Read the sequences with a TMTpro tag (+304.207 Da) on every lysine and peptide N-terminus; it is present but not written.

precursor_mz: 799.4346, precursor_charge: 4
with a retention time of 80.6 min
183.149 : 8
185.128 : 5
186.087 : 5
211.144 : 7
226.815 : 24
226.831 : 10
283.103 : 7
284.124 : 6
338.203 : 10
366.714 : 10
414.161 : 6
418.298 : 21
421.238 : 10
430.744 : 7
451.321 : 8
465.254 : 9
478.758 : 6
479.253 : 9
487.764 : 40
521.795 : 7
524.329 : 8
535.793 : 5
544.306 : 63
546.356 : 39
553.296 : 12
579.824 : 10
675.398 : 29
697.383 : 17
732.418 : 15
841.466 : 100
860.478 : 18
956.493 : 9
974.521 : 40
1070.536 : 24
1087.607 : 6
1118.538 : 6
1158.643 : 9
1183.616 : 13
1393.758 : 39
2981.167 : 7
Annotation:
  183.149 internal PL-CO
  185.128 internal IA
  186.087 internal GQ
  211.144 internal PL
  418.298 b1
  421.238 y7++
  465.254 y12+++
  524.329 y4
  546.356 b2
  553.296 internal PLIND
  675.398 b3
  697.383 y12++
  732.418 b4
  841.466 y7
  860.478 b5
  956.493 y8
  974.521 b6
  1070.536 y9
  1087.607 b7
  1158.643 b8
  1183.616 y10
  1393.758 y12
Likeliest peptide: LQEGQNIALVSDAGTPLINDPGYHLVR
Estimated probability: 99%
Runners-up: none in contention
Mods: only the fixed ones
Elemental formula: C135[13C]7H229N37[15N]2O44
Monoisotopic mass: 3193.7056 Da
Precursor mass error: +1.2 ppm
Matched intensity: 65%
Bonds covered: 14 of 26
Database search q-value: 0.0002
Measured neutral mass: 3193.709 Da

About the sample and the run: Peptides were generated by digestion with trypsin. The peptides were measured on Orbitrap Fusion Lumos.